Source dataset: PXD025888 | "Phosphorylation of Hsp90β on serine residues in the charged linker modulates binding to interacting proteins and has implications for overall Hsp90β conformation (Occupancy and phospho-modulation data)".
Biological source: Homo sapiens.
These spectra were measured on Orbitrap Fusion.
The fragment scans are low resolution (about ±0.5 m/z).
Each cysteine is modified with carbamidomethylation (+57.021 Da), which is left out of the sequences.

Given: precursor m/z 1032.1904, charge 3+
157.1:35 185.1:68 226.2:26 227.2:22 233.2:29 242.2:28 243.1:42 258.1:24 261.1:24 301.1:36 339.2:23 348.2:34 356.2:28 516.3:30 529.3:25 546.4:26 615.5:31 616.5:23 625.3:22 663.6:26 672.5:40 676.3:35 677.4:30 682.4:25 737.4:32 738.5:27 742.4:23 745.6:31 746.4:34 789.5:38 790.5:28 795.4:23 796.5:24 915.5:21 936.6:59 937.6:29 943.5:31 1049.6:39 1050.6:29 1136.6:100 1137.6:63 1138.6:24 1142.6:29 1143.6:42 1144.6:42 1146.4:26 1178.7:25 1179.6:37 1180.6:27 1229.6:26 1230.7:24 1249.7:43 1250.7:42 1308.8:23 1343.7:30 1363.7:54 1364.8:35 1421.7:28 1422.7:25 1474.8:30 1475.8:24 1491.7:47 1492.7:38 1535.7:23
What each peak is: 516.3 = y4, 676.3 = y5 +C, 339.2 = y5²⁺, 789.5 = y6 +L, 936.6 = y7 +F, 1049.6 = y8 +L, 1136.6 = y9 +S, 1249.7 = y10 +L, 625.3 = y10²⁺, 1363.7 = y11 +N, 682.4 = y11²⁺, 185.1 = b2 +LA, 348.2 = b3 +Y, 742.4 = b7, 1229.6 = b11, 615.5 = b11²⁺, 1343.7 = b12 +N, 672.5 = b12²⁺, 1474.8 = y12-NH3, 1144.6 = b20-H2O²⁺, 157.1 = a2, 1491.7 = y12 or y25²⁺, 937.6 = y7 M+1, 1050.6 = y8 M+1, 1137.6 = y9 M+1, 1230.7 = b11 M+1, 1250.7 = y10 M+1, 1364.8 = y11 M+1, 1475.8 = y12-NH3 M+1
Putative peptide: LAYSNGK[+8.0142]DDEQNFIQNLSLFLCTFLK[+8.0142]
Probability correct: 99%
Elemental formula: C127[13C]12H212N30[15N]4O43S
Error: +1.3 ppm
Explained intensity: 53%
Cleavages seen: 13 of 25
Protein: Exportin-1 (XPO1, O14980)
Order not fixed by the main ion series: L1-A2, S4-K7, D8-Q11, F13-Q15, T23-K26